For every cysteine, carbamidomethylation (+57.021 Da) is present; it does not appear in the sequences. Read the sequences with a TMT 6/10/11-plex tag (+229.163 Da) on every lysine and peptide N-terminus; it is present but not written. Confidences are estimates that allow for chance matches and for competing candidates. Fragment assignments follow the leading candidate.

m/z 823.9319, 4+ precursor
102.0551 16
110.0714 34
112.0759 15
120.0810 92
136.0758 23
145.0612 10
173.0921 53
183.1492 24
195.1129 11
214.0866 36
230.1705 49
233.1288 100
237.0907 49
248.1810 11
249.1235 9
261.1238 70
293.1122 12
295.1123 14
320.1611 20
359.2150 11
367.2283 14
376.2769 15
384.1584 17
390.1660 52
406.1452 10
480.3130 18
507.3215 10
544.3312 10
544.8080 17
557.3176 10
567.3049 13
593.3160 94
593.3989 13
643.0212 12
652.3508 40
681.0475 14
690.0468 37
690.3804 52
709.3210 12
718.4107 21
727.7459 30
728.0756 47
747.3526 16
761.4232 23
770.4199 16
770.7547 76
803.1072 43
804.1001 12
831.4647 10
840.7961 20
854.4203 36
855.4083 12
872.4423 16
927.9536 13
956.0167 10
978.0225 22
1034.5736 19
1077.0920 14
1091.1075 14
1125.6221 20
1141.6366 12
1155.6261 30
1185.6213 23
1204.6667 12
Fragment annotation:
  237.0907 y2 +M[Oxidation]A
  384.1584 y3 +F
  359.2150 b1 +E
  567.3049 b3 +AH
  1185.6213 b8
  593.3160 b8 2+
  978.0225 b13 2+
  652.3508 b13 3+
  1034.5736 b14 2+ +L
  690.0468 b14 3+
  1091.1075 b15 2+ +L
  727.7459 b15 3+
  1155.6261 b16 2+ +E
  770.7547 b16 3+
  803.1072 b17 3+ +P
  840.7961 b18 3+ +I
  173.0921 y2-CH4SO
  320.1611 y3-CH4SO
  709.3210 y6-CH4SO
  233.1288 int PY-CO
  261.1238 int PY
  293.1122 int YE
  295.1123 int FM[Oxidation]
  390.1660 int PYE
  544.3312 int GKE
  102.0551 imm(E)
  110.0714 imm(H)
  120.0810 imm(F)
  136.0758 imm(Y)
  230.1705 whole tag
  690.3804 b14 3+ M+1
  728.0756 b15 3+ M+1
Possible peptides: {"EAHFVRTN[Deamidated]GKEPELLEPIPYEFM[Oxidation]A": "80%"}
Precursor neutral mass: 3291.698 Da

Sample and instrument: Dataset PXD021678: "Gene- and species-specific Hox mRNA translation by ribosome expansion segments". Sampled organism(s): Mus musculus. Experimental condition: strain: C3H/10T1/2; material: cell lysate; extract: 4xS1m aptamer RNA pulldown, RNase A eluate. The sample was digested using trypsin. Run on LTQ Orbitrap Elite, fragmented with HCD.